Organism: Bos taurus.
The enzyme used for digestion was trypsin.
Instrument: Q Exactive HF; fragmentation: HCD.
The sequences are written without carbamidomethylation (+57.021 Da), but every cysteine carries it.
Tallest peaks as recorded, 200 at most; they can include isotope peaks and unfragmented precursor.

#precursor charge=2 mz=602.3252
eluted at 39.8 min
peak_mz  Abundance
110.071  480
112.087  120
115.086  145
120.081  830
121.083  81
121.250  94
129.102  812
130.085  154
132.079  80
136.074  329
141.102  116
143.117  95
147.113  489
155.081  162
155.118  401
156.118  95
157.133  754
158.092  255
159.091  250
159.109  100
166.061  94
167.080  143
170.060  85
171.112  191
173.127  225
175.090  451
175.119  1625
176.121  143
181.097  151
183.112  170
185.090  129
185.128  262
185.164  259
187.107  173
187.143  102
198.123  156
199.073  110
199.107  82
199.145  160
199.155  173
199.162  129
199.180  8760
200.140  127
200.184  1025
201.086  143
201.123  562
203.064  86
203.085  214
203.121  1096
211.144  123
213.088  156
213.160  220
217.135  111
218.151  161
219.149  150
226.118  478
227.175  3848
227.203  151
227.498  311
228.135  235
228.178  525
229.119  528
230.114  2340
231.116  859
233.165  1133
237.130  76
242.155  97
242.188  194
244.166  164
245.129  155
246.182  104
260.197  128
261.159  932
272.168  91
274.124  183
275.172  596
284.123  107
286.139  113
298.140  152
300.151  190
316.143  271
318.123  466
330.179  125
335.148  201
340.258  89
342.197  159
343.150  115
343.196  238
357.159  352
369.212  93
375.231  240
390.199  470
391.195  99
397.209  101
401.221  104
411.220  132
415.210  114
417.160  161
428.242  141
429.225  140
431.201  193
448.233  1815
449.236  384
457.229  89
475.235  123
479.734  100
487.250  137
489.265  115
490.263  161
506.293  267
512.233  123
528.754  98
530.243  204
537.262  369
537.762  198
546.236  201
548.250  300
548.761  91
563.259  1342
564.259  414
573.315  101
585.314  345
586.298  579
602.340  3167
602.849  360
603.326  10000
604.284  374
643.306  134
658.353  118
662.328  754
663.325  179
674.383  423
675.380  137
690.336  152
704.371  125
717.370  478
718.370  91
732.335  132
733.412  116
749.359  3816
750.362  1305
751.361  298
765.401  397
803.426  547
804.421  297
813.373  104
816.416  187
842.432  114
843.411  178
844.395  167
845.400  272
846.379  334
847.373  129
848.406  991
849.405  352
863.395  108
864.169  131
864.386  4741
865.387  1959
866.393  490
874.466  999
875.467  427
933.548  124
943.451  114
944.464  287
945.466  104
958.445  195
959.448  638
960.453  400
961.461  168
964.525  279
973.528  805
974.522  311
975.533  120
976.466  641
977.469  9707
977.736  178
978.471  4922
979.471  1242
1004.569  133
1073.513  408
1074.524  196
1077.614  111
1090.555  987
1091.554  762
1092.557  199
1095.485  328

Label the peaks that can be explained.
175.119 y1 +R, 335.148 y2 +C, 448.233 y3 +L, 563.259 y4 +D, 662.328 y5 +V, 749.359 y6 +S, 864.386 y7 +D, 977.469 y8 +L, 1090.555 y9 +I, 227.175 b2 +II, 340.258 b3 +L, 158.092 y1-17, 318.123 y2-17, 546.236 y4-17, 732.335 y6-17, 846.379 y7-18, 537.262 y9-17^2, 199.180 a2, 187.107 internal SV, 201.123 internal LD-28, 203.064 internal DS, 229.119 internal LD, 274.124 internal LC, 417.160 internal DSVD, 112.087 immonium R-17, 176.121 y1+i, 200.184 a2+i, 449.236 y3+i, 537.762 y9-17^2+i, 564.259 y4+i, 750.362 y6+i, 751.361 y6+2i, 865.387 y7+i, 866.393 y7+2i, 978.471 y8+i, 979.471 y8+2i, 1091.554 y9+i, 1092.557 y9+2i

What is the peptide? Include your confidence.
IILDSVDLCR
Estimated confidence: very high
Other candidates: -
Further peaks fit a co-eluting peptide: VMVAEALDISR, 2+, precursor 602.32. Ions: 231.116 b2, 375.231 y3, 401.221 b4, 490.263 y4, 674.383 y6, 803.426 y7, 874.466 y8, 973.528 y9